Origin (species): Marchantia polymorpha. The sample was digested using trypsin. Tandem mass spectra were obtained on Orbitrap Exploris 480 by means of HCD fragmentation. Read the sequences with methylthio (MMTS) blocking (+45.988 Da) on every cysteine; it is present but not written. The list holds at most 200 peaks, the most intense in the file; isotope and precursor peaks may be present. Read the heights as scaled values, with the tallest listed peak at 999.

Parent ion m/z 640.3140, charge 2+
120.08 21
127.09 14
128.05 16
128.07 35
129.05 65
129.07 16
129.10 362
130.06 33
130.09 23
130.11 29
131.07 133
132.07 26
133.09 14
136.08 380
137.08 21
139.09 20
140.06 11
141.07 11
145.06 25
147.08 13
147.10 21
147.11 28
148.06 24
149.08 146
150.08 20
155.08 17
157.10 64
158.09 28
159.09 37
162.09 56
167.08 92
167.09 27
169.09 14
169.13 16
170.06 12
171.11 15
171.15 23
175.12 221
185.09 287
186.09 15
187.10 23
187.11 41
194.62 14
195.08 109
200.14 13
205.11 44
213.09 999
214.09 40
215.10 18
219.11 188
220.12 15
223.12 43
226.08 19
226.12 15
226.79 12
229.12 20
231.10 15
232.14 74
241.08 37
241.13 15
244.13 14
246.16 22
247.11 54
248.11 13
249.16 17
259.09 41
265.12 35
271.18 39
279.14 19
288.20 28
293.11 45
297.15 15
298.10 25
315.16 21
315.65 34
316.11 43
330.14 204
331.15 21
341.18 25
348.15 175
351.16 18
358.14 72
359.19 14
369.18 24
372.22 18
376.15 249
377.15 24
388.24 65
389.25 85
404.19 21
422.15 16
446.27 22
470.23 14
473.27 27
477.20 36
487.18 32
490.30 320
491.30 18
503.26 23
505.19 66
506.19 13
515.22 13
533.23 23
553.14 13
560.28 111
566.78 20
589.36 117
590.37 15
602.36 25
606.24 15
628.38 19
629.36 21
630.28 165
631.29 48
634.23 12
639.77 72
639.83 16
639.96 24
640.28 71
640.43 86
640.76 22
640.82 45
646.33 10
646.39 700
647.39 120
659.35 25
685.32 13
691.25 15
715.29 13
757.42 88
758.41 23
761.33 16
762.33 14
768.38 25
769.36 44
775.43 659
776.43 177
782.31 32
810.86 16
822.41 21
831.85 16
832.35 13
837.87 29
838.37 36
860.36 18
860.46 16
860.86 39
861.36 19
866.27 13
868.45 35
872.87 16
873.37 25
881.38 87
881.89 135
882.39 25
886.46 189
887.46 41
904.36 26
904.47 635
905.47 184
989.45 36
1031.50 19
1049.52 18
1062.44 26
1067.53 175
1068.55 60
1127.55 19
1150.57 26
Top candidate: (+26)-EGYEEGVTTLR (0.75)
Precursor neutral mass: 1278.613 Da
Matched peaks:
* 213.09 = b2
* 646.39 = y6
* 775.43 = y7
* 904.47 = y8
* 136.08 = immonium Y
* 129.10 = int. GV-CO
* 490.30 = y4
* 185.09 = a2
* 376.15 = b3
* 175.12 = y1
* 886.46 = y8-H2O
* 905.47 = y8 iso1
* 776.43 = y7 iso1
* 348.15 = a3
* 1067.53 = y9
* 647.39 = y6 iso1
* 589.36 = y5
* 195.08 = b2-H2O
* 757.42 = y7-H2O
* 389.25 = y3
* 358.14 = b3-H2O
* 505.19 = b4
* 157.10 = int. GV
* 1068.55 = y9 iso1
* 293.11 = int. YE
* 316.11 = int. EEG
* 259.09 = int. EE
* 887.46 = y8-H2O iso1
* 214.09 = b2 iso1
* 271.18 = y2-NH3
* 241.08 = int. EE-H2O
* 477.20 = a4
* 265.12 = int. YE-CO
* 128.07 = a1
* 487.18 = b4-H2O
* 130.11 = int. GV-CO iso1
* 288.20 = y2
* 158.09 = y1-NH3
* 473.27 = y4-NH3
* 298.10 = int. EEG-H2O
* 377.15 = b3 iso1
* 137.08 = immonium Y iso1
* 629.36 = y6-NH3
* 628.38 = y6-H2O
* 372.22 = y3-NH3
* 491.30 = y4 iso1
* 1049.52 = y9-H2O
* 422.15 = int. YEE
* 691.25 = b6
* 590.37 = y5 iso1
* 606.24 = a5
* 231.10 = int. EE-CO
* 359.19 = int. GVTT
* 506.19 = b4 iso1
* 634.23 = b5